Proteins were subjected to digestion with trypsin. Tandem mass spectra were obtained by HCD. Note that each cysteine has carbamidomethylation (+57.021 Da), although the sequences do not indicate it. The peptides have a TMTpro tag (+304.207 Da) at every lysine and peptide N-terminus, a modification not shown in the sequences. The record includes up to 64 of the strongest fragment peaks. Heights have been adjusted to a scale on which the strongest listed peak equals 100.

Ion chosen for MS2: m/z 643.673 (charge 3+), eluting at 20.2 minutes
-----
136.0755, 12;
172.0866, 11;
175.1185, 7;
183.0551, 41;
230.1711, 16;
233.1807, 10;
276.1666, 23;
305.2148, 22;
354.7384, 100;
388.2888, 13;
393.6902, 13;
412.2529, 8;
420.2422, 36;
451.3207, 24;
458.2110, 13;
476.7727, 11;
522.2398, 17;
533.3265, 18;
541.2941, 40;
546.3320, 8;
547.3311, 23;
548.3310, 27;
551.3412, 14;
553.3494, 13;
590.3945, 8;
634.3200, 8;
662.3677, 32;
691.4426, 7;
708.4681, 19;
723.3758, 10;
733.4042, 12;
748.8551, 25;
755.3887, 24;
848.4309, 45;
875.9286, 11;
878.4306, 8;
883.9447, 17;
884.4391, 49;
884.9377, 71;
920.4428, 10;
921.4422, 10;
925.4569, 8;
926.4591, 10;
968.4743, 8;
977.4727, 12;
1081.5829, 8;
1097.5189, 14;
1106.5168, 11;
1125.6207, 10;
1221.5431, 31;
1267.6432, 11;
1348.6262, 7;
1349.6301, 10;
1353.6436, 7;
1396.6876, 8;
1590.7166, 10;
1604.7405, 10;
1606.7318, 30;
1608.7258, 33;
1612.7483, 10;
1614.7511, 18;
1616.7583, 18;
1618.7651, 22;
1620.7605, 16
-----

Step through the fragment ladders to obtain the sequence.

Since the precursor at m/z 643.673 has charge 3+, its neutral mass is 1927.997 Da.

y-ion series, C-terminus onward, starting at 19.018 (water plus a proton):
y1 451.3207: +432.3029 = K(+304.21)
y3 708.4681: +257.1474 = possibly R + T
y(n) 1081.5829: +373.1148 = a gap that this step does not resolve
y(n) 1267.6432: +186.0603 = possibly W, or A + D, or E + G
y(n) 1396.6876: +129.0444 = E
From the final y ion to the whole peptide (MH+): 532.32 = possibly D + L/I, or E + V, or M + P, after taking off the terminal +304.21

In the b series, reading runs from the N-terminus and begins at a proton (1.007):
b1 420.2422: +419.2349 = D with the terminal +304.21
b2 533.3265: +113.0843 = L/I
b3 662.3677: +129.0412 = E
b4 733.4042: +71.0365 = A
b5 848.4309: +115.0267 = D
b6 977.4727: +129.0418 = E
b7 1106.5168: +129.0441 = E
b8 1221.5431: +115.0263 = D
How far from the last b ion to MH+ minus water? 689.45 = a gap that this step does not resolve

From these steps alone: DLEADEED<257.1474>K. Read L as L or I.

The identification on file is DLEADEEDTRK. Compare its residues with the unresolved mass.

TR weighs 257.149, for the gap of 257.1474.
The whole peptide comes to 1927.998 Da, against 1927.997 measured.

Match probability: 0.99
What each peak is:
305.2148,cleaved tag
354.7384,y3^2
412.2529,y4^2
420.2422,b1
451.3207,y1
476.7727,y5^2
533.3265,b2
541.2941,y6^2
590.3945,y2-NH3
634.3200,y8^2
662.3677,b3
691.4426,y3-NH3
708.4681,y3
733.4042,b4
755.3887,y10^2
848.4309,b5
977.4727,b6
1081.5829,y6
1106.5168,b7
1221.5431,b8
1267.6432,y8
1396.6876,y9